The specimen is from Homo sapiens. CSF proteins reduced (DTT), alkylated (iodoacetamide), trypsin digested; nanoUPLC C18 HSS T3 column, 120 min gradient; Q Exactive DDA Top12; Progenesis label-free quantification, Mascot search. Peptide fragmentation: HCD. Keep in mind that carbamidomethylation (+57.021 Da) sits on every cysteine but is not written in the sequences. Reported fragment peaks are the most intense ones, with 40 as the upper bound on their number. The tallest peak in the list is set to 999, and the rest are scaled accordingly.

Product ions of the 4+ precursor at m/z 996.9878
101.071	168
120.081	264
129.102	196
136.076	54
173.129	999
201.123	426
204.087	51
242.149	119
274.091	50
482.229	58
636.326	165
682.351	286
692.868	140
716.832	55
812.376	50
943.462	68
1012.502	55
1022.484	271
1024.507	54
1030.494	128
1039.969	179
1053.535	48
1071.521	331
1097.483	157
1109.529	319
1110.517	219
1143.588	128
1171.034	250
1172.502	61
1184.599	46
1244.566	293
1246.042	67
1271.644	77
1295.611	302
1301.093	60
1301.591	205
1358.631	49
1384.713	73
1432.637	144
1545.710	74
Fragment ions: 101.071: immonium Q | 120.081: immonium F | 136.076: immonium Y | 173.129: a2 | 201.123: b2 | 242.149: int. LQ | 482.229: y4 | 636.326: b12²⁺ | 682.351: y6 | 692.868: b13²⁺ | 716.832: y12²⁺ | 812.376: b8-H2O | 943.462: b9 | 1012.502: b10-H2O | 1022.484: y9 | 1030.494: b10 | 1039.969: y18²⁺ | 1097.483: y19²⁺ | 1109.529: y10 | 1143.588: b11 | 1171.034: y20²⁺ | 1244.566: y21²⁺ | 1271.644: b12 | 1295.611: y11 | 1301.093: y22²⁺ | 1384.713: b13 | 1432.637: y12
Peptide call: TVSDSKPDLSLQLIFFDGEEAFLHWSPQDSLYGSR, 0.90
PTMs: none
Elemental formula: C181H266N44O58
Monoisotopic mass: 3983.9218 Da
Precursor mass error: +0.1 ppm
From protein: Glutaminyl-peptide cyclotransferase (QPCT, Q16769)
Position in protein: 183-217